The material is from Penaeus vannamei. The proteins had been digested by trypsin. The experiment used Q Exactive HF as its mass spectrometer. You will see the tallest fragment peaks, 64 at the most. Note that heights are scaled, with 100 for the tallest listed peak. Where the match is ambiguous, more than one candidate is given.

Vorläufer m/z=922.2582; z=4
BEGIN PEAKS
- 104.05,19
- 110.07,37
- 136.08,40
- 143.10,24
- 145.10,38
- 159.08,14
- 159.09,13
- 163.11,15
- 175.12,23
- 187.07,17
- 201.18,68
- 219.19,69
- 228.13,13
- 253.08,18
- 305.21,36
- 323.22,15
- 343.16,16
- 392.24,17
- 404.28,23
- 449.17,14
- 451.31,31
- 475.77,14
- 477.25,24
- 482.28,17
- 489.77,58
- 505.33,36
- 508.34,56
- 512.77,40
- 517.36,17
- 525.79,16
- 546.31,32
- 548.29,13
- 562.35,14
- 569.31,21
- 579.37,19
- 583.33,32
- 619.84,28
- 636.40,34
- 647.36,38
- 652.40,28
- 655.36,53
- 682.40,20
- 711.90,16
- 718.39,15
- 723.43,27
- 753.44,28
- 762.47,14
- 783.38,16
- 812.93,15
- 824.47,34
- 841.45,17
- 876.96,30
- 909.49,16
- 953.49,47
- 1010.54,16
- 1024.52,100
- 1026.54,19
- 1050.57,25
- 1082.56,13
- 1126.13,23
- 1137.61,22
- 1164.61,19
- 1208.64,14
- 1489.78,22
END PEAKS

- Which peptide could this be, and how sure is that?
  [iTRAQ8plex]-SIFGEDALANLSIEK[iTRAQ8plex]PLDNPEAAVTGHIR, 0.99

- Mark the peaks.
  110.07 imm(H), 175.12 y1+, 305.21 tag ion, 343.16 int LDN, 392.24 b1+, 449.17 int FGED, 482.28 y4+, 505.33 b2+, 525.79 y10++, 583.33 y5+, 652.40 b3+, 682.40 y6+, 753.44 y7+, 762.47 int SIEK[iTRAQ8plex], 824.47 y8+, 953.49 b6+, 1024.52 b7+, 1050.57 y10+, 1126.13 y18++, 1137.61 b8+, 1164.61 y11+, 1208.64 b9+, 1489.78 y14+